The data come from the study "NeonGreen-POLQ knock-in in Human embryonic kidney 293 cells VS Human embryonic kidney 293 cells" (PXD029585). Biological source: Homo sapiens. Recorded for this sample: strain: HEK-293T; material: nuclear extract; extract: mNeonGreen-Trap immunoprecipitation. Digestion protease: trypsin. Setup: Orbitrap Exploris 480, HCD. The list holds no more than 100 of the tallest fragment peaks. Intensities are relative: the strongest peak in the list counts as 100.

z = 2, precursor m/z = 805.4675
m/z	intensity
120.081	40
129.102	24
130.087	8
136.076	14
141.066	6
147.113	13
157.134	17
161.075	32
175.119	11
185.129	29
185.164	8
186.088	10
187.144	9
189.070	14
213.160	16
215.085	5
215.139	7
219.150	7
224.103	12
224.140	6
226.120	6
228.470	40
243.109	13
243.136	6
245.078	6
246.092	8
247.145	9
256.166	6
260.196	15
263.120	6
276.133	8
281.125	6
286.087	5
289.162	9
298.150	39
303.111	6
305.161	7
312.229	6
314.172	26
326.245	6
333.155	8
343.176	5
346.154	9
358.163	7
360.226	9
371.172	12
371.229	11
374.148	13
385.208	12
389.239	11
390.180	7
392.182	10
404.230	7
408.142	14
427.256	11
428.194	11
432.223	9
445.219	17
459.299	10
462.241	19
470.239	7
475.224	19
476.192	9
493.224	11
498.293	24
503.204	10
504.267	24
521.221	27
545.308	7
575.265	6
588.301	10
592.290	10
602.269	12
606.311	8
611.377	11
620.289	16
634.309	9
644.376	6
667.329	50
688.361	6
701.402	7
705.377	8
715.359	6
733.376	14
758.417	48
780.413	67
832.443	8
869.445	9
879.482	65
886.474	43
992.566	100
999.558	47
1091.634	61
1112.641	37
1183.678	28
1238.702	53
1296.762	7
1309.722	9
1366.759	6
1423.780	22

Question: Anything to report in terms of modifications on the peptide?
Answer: No, nothing to report.

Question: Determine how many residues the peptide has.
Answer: Residue count: 15.

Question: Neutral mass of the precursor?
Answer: The expression (m/z − 1.00728) × 2 evaluates to 1608.920 Da.

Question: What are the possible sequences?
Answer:
* ALELALLQGLLGENR [0.99]

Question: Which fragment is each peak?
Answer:
m/z 157.134: a2
m/z 175.119: y1
m/z 185.129: b2
m/z 289.162: y2
m/z 314.172: b3
m/z 427.256: b4
m/z 475.224: y4
m/z 498.293: b5
m/z 611.377: b6
m/z 701.402: y6
m/z 758.417: y7
m/z 869.445: y8-NH3
m/z 886.474: y8
m/z 999.558: y9
m/z 1112.641: y10
m/z 1183.678: y11
m/z 1296.762: y12
Probably co-isolated: GMGGAFVLVLYDEIK (2+, m/z 806.42): y1 147.113, b2 189.070, b3 246.092, y2 260.196, b4 303.111, b5 374.148, y3 389.239, y4 504.267, b6 521.221, b7 620.289, y5 667.329, y6 780.413, b9 832.443, y7 879.482, y8 992.566, y9 1091.634, y10 1238.702, y12 1366.759, y13 1423.780